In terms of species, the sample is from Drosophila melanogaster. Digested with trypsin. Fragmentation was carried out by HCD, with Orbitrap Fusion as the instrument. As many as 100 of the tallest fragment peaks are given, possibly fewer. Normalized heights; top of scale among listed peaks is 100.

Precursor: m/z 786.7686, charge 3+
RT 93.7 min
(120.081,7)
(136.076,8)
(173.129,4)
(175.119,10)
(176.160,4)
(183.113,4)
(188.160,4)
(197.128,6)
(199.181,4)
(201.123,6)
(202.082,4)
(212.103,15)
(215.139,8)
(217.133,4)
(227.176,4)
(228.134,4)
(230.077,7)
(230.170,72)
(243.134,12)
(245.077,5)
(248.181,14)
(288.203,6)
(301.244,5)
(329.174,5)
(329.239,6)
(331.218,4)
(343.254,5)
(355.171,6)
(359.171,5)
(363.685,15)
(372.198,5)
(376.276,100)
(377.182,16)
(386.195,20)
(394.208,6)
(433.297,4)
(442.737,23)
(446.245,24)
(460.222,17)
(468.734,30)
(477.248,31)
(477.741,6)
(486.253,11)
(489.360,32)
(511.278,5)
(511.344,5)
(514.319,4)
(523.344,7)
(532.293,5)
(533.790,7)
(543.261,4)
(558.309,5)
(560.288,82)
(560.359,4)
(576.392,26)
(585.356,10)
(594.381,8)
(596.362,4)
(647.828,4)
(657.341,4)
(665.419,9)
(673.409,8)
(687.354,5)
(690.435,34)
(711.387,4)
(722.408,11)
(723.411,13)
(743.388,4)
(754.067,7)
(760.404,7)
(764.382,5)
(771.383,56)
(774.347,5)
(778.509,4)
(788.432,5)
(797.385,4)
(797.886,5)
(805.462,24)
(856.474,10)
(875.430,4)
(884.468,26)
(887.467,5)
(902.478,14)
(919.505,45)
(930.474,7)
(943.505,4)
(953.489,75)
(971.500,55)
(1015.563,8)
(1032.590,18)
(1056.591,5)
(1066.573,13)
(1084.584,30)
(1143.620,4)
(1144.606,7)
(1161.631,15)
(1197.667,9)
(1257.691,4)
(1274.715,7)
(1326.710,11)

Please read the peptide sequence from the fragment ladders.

Precursor m/z = 786.7686, charge = 3+, neutral mass = 2357.284 Da.

y ladder (C-terminus first), start = water + proton (19.018):
y1 376.276: +357.258 = K(+229.16)
y2 489.360: +113.084 = L/I
y3 576.392: +87.032 = S
y4 690.435: +114.043 = N
y5 805.462: +115.027 = D
y6 919.505: +114.043 = N
y7 1032.590: +113.085 = L/I
y8 1161.631: +129.041 = E
y9 1274.715: +113.084 = L/I
Interval from the last y ion to the full peptide (MH+): 1083.58 = residues not identified by this step

b series (read from the N-terminus; start 1.007, a proton):
b1 331.218: +330.211 = T with the terminal +229.16
b2 446.245: +115.027 = D
b3 560.288: +114.043 = N
b4 657.341: +97.053 = P
b5 771.383: +114.042 = N
b6 884.468: +113.085 = L/I
b7 971.500: +87.032 = S
b8 1084.584: +113.084 = L/I
b9 1197.667: +113.083 = L/I
b10 1326.710: +129.043 = E

Record: peptide [TMT6plex]-TDNPNLSIIEINDNSIK[TMT6plex], matched; mass 2357.284 Da, calculated. The steps do not tell L from I, so the letters chosen there are not shown by the ladders.

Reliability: almost certain
Fragment annotation: 376.28 = y1, 560.29 = b3, 953.49 = b7-H2O, 230.17 = tag ion, 771.38 = b5, 971.50 = b7, 919.51 = y6, 690.44 = y4, 489.36 = y2, 1084.58 = b8, 884.47 = b6, 576.39 = y3, 446.25 = b2, 805.46 = y5, 1032.59 = y7, 1161.63 = y8, 212.10 = internal-NP, 902.48 = y6-NH3, 1066.57 = b8-H2O, 243.13 = internal-IE, 1326.71 = b10, 856.47 = a6, 1197.67 = b9, 1015.56 = y7-NH3, 673.41 = y4-NH3, 215.14 = internal-IE-CO, 230.08 = internal-DN, 1274.72 = y9, 1144.61 = y8-NH3, 201.12 = internal-LS, 532.29 = a3, 788.43 = y5-NH3, 1056.59 = a8, 173.13 = internal-LS-CO, 331.22 = b1, 743.39 = a5, 199.18 = internal-II-CO, 228.13 = internal-NL, 1143.62 = y8-H2O, 202.08 = internal-NS, 227.18 = internal-II, 183.11 = internal-LS-H2O, 657.34 = b4, 543.26 = b3-NH3, 943.51 = a7, 1257.69 = y9-NH3